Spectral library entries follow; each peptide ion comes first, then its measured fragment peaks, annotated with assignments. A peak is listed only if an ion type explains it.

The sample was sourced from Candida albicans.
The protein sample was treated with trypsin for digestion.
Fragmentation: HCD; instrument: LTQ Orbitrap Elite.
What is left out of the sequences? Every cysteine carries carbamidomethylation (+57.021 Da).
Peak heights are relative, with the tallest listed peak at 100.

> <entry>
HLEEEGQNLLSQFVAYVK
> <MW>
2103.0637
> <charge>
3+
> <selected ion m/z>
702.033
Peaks
101.072[17] (immonium Q)
102.056[11] (immonium E)
110.072[24] (immonium H)
120.082[100] (immonium F)
129.103[38] (y1-H2O)
130.087[16] (y1-NH3)
136.077[51] (immonium Y)
143.119[10] (VA-CO internal)
147.114[32] (y1)
171.114[12] (VA internal)
186.089[9] (GQ internal)
200.141[8] (NL-CO internal)
201.125[16] (LS internal)
216.100[12] (SQ internal)
223.157[11] (a2)
228.136[8] (NL internal)
235.109[7] (AY internal)
246.183[10] (y2)
251.152[17] (b2)
341.220[41] (NLL internal)
363.166[9] (SQF internal)
380.198[9] (b3)
409.246[13] (y3)
469.211[11] (b8++)
480.285[16] (y4)
509.239[11] (b4)
525.749[14] (b9++)
579.355[9] (y5)
638.282[23] (b5)
695.302[12] (b6)
726.421[16] (y6)
823.363[30] (b7)
937.407[43] (b8)
941.517[39] (y8)
1050.495[17] (b9)
1054.608[16] (y9)
END
ID confidence: confident, 99%